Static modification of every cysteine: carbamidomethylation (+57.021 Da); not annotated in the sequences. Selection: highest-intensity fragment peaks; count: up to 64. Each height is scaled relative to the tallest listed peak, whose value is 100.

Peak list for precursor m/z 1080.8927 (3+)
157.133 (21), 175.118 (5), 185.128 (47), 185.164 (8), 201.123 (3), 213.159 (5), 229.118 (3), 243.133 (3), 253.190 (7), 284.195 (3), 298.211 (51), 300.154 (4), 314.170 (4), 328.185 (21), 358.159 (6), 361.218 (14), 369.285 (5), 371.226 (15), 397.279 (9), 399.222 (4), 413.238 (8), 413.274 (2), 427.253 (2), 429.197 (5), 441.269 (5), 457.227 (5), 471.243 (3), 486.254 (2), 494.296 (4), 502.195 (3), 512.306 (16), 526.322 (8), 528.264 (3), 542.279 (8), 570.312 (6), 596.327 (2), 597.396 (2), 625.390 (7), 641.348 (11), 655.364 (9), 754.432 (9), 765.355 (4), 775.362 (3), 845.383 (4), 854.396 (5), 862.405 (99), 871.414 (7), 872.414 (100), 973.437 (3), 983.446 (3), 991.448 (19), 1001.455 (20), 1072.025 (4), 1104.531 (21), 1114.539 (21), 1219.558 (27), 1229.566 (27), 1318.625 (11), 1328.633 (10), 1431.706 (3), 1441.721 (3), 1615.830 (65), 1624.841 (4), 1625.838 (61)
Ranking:
1. VYYNEAAGNKYVPRAILVDLEPGTMDSVR (fairly confident)
PTMs: none
Formula: C144H226N38O45S
Monoisotopic mass: 3239.6285 Da
Error: +8.6 ppm
Explained intensity: 42%
Cleavages seen: 10 of 28
Protein match: Tubulin beta-2A chain (TUBB2A, Q13885)
Location: 49-77
Stretches of unproven order: V1-R14, A15-I16, G23-D26, S27-V28
Peak assignments:
157.133 21 ?
175.118 5 y1
185.128 47 ?
185.164 8 ?
201.123 3 ?
213.159 5 ?
229.118 3 ?
243.133 3 ?
253.190 7 ?
284.195 3 ?
298.211 51 int(AIL)
300.154 4 ?
314.170 4 ?
328.185 21 int(LVD)
358.159 6 int(DLE)
361.218 14 y3
369.285 5 ?
371.226 15 ?
397.279 9 int(AILV)
399.222 4 ?
413.238 8 ?
413.274 2 ?
427.253 2 ?
429.197 5 ?
441.269 5 int(ILVD)
457.227 5 int(VDLE)
471.243 3 ?
486.254 2 ?
494.296 4 ?
502.195 3 int(PGTMD)
512.306 16 ?
526.322 8 ?
528.264 3 ?
542.279 8 ?
570.312 6 ?
596.327 2 ?
597.396 2 ?
625.390 7 ?
641.348 11 ?
655.364 9 ?
754.432 9 ?
765.355 4 y7
775.362 3 ?
845.383 4 y8-17
854.396 5 ?
862.405 99 y8
871.414 7 ?
872.414 100 ?
973.437 3 y9-18
983.446 3 ?
991.448 19 y9
1001.455 20 ?
1072.025 4 ?
1104.531 21 y10
1114.539 21 ?
1219.558 27 y11
1229.566 27 ?
1318.625 11 y12
1328.633 10 ?
1431.706 3 y13
1441.721 3 ?
1615.830 65 y15
1624.841 4 ?
1625.838 61 ?

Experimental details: The material is from Homo sapiens. Fragmentation type: HCD.